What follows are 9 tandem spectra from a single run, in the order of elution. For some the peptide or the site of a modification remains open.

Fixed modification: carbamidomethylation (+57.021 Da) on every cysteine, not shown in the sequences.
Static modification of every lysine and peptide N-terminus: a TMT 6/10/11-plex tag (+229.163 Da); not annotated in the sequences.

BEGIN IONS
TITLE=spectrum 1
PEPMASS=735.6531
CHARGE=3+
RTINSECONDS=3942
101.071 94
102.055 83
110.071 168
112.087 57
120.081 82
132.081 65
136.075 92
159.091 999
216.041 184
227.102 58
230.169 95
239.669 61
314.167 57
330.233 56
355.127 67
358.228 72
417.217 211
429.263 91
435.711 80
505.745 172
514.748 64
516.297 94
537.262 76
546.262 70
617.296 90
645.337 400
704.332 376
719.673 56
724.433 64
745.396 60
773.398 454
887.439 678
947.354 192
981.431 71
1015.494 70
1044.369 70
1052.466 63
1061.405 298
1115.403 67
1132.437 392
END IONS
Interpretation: QASEQNWANY[Phospho]SAEQNR
Probability: 0.99
PTMs: phosphorylation on Y10
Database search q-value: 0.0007
Fragment annotation:
ion	m/z
Q immonium	101.071
E immonium	102.055
R-NH3 immonium	112.087
Y immonium	136.075
W immonium	159.091
Y(ph) immonium	216.041
whole tag	230.169
a1	330.233
b1	358.228
y3	417.217
b2	429.263
b3	516.297
y4	546.262
y5	617.296
b4	645.337
y6	704.332
b5	773.398
b6	887.439
y7	947.354
y8-NH3	1044.369
y8	1061.405
y9-NH3	1115.403
y9	1132.437

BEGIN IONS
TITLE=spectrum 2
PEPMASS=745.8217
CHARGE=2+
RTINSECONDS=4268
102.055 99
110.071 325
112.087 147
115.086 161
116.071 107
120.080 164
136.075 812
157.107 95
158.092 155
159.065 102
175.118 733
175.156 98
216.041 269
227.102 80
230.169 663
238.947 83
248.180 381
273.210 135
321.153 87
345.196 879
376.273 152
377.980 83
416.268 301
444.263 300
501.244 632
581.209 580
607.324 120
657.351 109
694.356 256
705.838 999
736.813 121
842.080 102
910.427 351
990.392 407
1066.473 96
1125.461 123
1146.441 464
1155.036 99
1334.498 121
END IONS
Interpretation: DVYSTDY[Phospho]YR
Probability: 0.75
Other possibilities: DVYSTDYY[Phospho]R (0.20)
The doubt is over which residue is modified.
Fragment annotation (top candidate):
ion	m/z
R-NH3 immonium	112.087
Y immonium	136.075
y1-H2O	157.107
y1-NH3	158.092
y1	175.118
Y(ph) immonium	216.041
whole tag	230.169
y2-NH3	321.153
b1	345.196
a2	416.268
b2	444.263
y3	581.209
b3	607.324
b4	694.356
precursor-H2O++	736.813
b6	910.427
y8	1146.441

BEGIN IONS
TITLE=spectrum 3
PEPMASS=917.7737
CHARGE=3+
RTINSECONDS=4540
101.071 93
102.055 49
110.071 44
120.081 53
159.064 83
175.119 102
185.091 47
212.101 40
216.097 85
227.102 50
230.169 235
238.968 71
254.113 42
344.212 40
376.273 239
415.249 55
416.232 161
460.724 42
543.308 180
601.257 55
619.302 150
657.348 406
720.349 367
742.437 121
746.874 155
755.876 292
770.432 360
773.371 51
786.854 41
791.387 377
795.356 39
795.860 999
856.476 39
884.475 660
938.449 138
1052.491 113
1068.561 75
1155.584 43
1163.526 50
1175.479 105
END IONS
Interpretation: NAQNINPSSSQNSQNFATY[Phospho]K
Probability: 0.99
PTMs: phosphorylation on Y19
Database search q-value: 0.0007
Fragment annotation:
ion	m/z
Q immonium	101.071
F immonium	120.081
int PS	185.091
int NP	212.101
int SQ	216.097
whole tag	230.169
b1	344.212
y1	376.273
b2	415.249
y5-H2O++	460.724
b3	543.308
int PSSSQN	601.257
y2	619.302
b4	657.348
y3	720.349
a5	742.437
b5	770.432
y4-H2O	773.371
y4	791.387
a6	856.476
b6	884.475
y5	938.449
y6	1052.491
b8	1068.561
b9	1155.584
y7-NH3	1163.526

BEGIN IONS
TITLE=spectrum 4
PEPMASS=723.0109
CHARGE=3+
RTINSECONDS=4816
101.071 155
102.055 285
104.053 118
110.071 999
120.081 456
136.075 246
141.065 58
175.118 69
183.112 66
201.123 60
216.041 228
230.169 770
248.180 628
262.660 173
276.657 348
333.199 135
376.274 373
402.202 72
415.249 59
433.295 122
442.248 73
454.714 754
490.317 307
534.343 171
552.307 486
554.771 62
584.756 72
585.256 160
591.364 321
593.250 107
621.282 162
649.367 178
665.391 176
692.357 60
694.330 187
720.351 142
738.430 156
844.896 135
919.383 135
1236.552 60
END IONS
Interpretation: QGHIY[Phospho]MEM[Oxidation]NFTNK
Probability: 0.80
Other possibilities: QGHIY[Phospho]M[Oxidation]EMNFTNK (0.05)
The doubt is over which residue is modified.
Fragment annotation (top candidate):
ion	m/z
Q immonium	101.071
E immonium	102.055
M immonium	104.053
H immonium	110.071
F immonium	120.081
Y immonium	136.075
Y(ph) immonium	216.041
whole tag	230.169
b3++	276.657
b4++	333.199
y1	376.274
b2	415.249
b5++	454.714
y2	490.317
b3	552.307
b7++	584.756
y3	591.364
b4	665.391
y4	738.430

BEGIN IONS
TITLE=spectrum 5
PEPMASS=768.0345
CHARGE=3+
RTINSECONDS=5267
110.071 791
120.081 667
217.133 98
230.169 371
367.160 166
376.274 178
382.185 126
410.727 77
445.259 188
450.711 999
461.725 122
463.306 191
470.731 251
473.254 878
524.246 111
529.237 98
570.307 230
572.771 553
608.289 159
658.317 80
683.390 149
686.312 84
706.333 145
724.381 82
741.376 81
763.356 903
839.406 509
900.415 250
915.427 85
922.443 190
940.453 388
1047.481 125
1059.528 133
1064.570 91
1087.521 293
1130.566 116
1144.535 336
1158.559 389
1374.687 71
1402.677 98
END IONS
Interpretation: GGEPPGDTFAPFHGY[Phospho]SK
Probability: 0.99
PTMs: phosphorylation on Y15
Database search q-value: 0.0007
Fragment annotation:
ion	m/z
H immonium	110.071
F immonium	120.081
whole tag	230.169
int PPGD	367.160
y1	376.274
y4++	382.185
a3	445.259
y5++	450.711
y2	463.306
b3	473.254
y6++	524.246
b4	570.307
y7++	572.771
y8++	608.289
y3	706.333
b6	724.381
y4	763.356
b7	839.406
y5	900.415
y14++	915.427
b8-H2O	922.443
b8	940.453
y6	1047.481
a9	1059.528
b9	1087.521
a10	1130.566
y7	1144.535
b10	1158.559
a12	1374.687
b12	1402.677

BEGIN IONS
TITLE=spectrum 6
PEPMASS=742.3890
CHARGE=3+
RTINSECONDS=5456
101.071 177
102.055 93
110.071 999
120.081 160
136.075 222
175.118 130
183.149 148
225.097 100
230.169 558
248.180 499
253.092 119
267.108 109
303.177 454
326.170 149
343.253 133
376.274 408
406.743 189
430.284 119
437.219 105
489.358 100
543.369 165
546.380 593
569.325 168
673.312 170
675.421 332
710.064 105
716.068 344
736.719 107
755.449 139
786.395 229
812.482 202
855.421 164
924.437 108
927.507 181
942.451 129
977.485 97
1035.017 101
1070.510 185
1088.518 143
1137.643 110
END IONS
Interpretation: IY[Phospho]SLSSQPIDHEGIK
Probability: 0.98
PTMs: phosphorylation on Y2
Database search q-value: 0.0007
Fragment annotation:
ion	m/z
Q immonium	101.071
E immonium	102.055
H immonium	110.071
Y immonium	136.075
int DH-CO	225.097
whole tag	230.169
int DH	253.092
int HE	267.108
int PID	326.170
b1	343.253
y1	376.274
y5++	406.743
y2	489.358
y3	546.380
y8++	569.325
b3	673.312
y4	675.421
precursor-NH3+++	736.719
b4	786.395
y5	812.482
b5-H2O	855.421
y6	927.507
b6-H2O	942.451
b7-H2O	1070.510
b7	1088.518
y8	1137.643

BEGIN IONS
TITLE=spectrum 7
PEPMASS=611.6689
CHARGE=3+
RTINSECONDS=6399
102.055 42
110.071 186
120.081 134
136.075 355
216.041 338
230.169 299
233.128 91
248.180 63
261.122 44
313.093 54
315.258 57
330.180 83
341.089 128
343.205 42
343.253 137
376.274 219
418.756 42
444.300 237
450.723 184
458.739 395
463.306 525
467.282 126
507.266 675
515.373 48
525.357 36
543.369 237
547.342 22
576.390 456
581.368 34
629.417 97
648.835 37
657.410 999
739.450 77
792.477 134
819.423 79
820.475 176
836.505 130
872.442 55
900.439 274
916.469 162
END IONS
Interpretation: ITVNY[Phospho]PPYISK
Probability: 0.95
PTMs: phosphorylation on Y5
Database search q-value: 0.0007
Fragment annotation:
ion	m/z
Y immonium	136.075
Y(ph) immonium	216.041
whole tag	230.169
int PY-CO	233.128
int PY	261.122
int Y[Phospho]P-CO	313.093
a1	315.258
int Y[Phospho]P	341.089
b1	343.253
y1	376.274
y5++	418.756
b2	444.300
y2	463.306
y6++	467.282
a3	515.373
b3-H2O	525.357
b3	543.369
y3	576.390
a4	629.417
b4	657.410
y4	739.450
y5	836.505
a5	872.442
b5	900.439

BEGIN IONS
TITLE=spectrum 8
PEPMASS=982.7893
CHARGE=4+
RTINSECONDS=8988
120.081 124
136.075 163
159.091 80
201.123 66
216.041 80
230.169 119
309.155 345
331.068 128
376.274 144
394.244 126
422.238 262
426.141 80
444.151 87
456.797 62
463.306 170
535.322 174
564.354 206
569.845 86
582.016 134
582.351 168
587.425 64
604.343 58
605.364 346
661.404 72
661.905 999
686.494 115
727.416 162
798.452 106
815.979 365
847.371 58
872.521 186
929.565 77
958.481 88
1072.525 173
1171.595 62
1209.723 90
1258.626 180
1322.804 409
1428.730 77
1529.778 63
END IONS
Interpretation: KVPEPEAIPPNILSY[Phospho]LVTGISVNCAYTSK
Probability: 0.85
Other possibilities: KVPEPEAIPPNILS[Phospho]YLVTGISVNCAYTSK (0.05)
The doubt is over which residue is modified.
PTMs: phosphorylation on Y15
Fragment annotation (top candidate):
ion	m/z
Y immonium	136.075
int LS	201.123
Y(ph) immonium	216.041
whole tag	230.169
int PPN	309.155
int SY[Phospho]	331.068
y1	376.274
int IPPN	422.238
int LSY[Phospho]-H2O	426.141
int LSY[Phospho]	444.151
b4++	456.797
y2	463.306
int PPNIL	535.322
y3	564.354
b6++	569.845
b1	587.425
b7++	605.364
b8++	661.905
b2	686.494
y4	727.416
y5	798.452
b11++	815.979
b12++	872.521
y6	958.481
y7	1072.525
y8	1171.595
b7	1209.723
y9	1258.626
b8	1322.804
y11	1428.730
y12	1529.778

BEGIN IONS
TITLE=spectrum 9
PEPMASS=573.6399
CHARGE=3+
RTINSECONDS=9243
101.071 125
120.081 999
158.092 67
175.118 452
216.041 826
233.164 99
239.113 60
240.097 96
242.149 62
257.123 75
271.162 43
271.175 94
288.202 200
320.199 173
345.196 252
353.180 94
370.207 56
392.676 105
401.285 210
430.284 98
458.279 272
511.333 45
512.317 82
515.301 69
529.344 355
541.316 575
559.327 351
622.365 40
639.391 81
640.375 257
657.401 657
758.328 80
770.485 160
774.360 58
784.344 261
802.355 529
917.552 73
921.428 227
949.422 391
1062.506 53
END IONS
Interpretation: DITY[Phospho]FIQQLLR
Probability: 0.99
PTMs: phosphorylation on Y4
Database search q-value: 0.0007
Fragment annotation:
ion	m/z
Q immonium	101.071
F immonium	120.081
y1-NH3	158.092
y1	175.118
Y(ph) immonium	216.041
int IQ	242.149
int QQ	257.123
y2-NH3	271.175
y2	288.202
b1	345.196
int IQQ	370.207
y3	401.285
a2	430.284
b2	458.279
y4-H2O	511.333
y4-NH3	512.317
y4	529.344
b3-H2O	541.316
b3	559.327
y5-NH3	640.375
y5	657.401
y6	770.485
a4	774.360
b4-H2O	784.344
b4	802.355
y7	917.552
a5	921.428
b5	949.422
b6	1062.506

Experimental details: This one is from Mus musculus. Conditions of this sample: method: TMT labelled, phosphopeptide enrichment, LC-MS/MS; extract: phosphotyrosine enrichment. Proteins were digested with trypsin. Fragmentation was carried out by HCD.